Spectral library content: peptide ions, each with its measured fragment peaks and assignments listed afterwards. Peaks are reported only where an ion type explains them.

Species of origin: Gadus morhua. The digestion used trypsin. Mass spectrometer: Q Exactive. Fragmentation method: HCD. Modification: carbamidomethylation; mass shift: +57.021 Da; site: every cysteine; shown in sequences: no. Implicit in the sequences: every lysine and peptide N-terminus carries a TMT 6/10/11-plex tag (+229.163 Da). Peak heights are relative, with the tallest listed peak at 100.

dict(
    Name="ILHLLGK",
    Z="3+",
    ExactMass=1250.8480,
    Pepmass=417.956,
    ms2=[
    (110.072, 77, "imm. H"),
    (223.155, 2, "int. LH-CO"),
    (230.170, 28, "cleaved tag"),
    (251.150, 2, "int. LH"),
    (297.202, 23, "b3++"),
    (315.259, 10, "a1+"),
    (343.254, 37, "b1+"),
    (353.744, 1, "b4++"),
    (376.275, 14, "y1+"),
    (428.343, 6, "a2+"),
    (433.297, 71, "y2+"),
    (456.338, 100, "b2+"),
    (546.381, 56, "y3+"),
    (565.402, 15, "a3+"),
    (593.397, 42, "b3+"),
    (659.464, 10, "y4+"),
    (706.481, 2, "b4+")
]
)
Probability: 0.99

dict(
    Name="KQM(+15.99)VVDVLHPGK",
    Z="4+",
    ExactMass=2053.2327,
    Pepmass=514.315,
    ms2=[
    (110.071, 100, "imm. H"),
    (230.170, 37, "cleaved tag"),
    (235.118, 3, "int. HP"),
    (265.678, 28, "y3++"),
    (334.207, 4, "y4++"),
    (376.275, 28, "y1+"),
    (431.763, 4, "b3++"),
    (433.296, 42, "y2+"),
    (481.298, 4, "b4++"),
    (498.314, 2, "prec-CH4SO++++"),
    (498.566, 3, "prec-CH4SO++++ 13C"),
    (530.349, 82, "y3+"),
    (530.832, 4, "b5++"),
    (588.345, 62, "b6++"),
    (637.880, 22, "b7++"),
    (667.408, 2, "y4+"),
    (694.420, 9, "b8++"),
    (1111.685, 3, "b6-CH4SO+"),
    (1175.685, 2, "b6+")
]
)
Probability: 0.99

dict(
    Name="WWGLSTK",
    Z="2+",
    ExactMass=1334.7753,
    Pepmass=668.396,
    ms2=[
    (159.092, 7, "imm. W"),
    (230.170, 100, "cleaved tag"),
    (376.276, 36, "y1+"),
    (388.255, 13, "a1+"),
    (416.250, 25, "b1+"),
    (477.324, 9, "y2+"),
    (564.356, 14, "y3+"),
    (574.335, 4, "a2+"),
    (602.329, 7, "b2+"),
    (659.351, 9, "b3+"),
    (677.441, 5, "y4+"),
    (734.462, 22, "y5+"),
    (772.435, 7, "b4+"),
    (859.467, 4, "b5+"),
    (920.542, 27, "y6+")
]
)
Probability: 0.99

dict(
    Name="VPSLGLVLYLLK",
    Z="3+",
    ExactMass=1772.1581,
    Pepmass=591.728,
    ms2=[
    (136.076, 57, "imm. Y"),
    (230.170, 93, "cleaved tag"),
    (329.238, 30, "b1+"),
    (376.275, 97, "y1+"),
    (489.359, 100, "y2+"),
    (513.323, 8, "b3+"),
    (602.444, 44, "y3+"),
    (683.429, 88, "b5+"),
    (765.507, 32, "y4+"),
    (768.520, 13, "a6+"),
    (796.513, 100, "b6+"),
    (878.591, 16, "y5+"),
    (895.581, 41, "b7+"),
    (1008.664, 22, "b8+")
]
)
Probability: 0.99